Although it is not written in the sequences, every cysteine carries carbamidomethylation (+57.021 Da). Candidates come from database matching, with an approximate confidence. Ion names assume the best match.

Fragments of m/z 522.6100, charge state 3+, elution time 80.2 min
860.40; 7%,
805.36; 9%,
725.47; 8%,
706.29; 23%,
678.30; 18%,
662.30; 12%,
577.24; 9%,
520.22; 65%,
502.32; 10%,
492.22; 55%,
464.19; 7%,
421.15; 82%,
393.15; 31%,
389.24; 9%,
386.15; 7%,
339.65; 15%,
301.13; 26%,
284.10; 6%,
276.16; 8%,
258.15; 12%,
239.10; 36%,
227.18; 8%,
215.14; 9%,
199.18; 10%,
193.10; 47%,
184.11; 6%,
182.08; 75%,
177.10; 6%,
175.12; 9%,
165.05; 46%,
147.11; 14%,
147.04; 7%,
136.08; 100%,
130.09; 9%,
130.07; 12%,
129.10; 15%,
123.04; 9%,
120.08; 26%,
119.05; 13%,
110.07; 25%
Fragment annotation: 147.11 y1; 276.16 y2; 389.24 y3; 502.32 y4; 301.13 b2; 464.19 b3; 129.10 y1-H2O; 130.09 y1-NH3; 258.15 y2-H2O; 110.07 imm H; 136.08 imm Y
Interpretation: YHYGLTDTLLLEK (prob. 0.99)
PTMs: none
Calculated monoisotopic mass: 1564.8137 Da
Intensity explained: 26%
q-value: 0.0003
Source protein: Methyltransferase (rsmD, A0AAJ4YXD2)
Neutral mass: 1564.808 Da
Residues the ladder does not order: Y1-H2, G4-L9

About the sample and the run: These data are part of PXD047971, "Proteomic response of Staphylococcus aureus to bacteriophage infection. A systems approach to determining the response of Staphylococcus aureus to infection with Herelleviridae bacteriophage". Derived from Staphylococcus aureus. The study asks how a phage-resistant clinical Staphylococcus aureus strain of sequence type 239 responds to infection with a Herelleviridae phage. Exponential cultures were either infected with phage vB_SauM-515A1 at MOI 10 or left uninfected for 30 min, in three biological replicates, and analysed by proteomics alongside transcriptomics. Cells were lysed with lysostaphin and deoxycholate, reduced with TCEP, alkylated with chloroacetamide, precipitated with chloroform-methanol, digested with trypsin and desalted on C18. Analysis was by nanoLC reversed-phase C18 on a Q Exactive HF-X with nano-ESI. The peptides come from proteins digested with trypsin.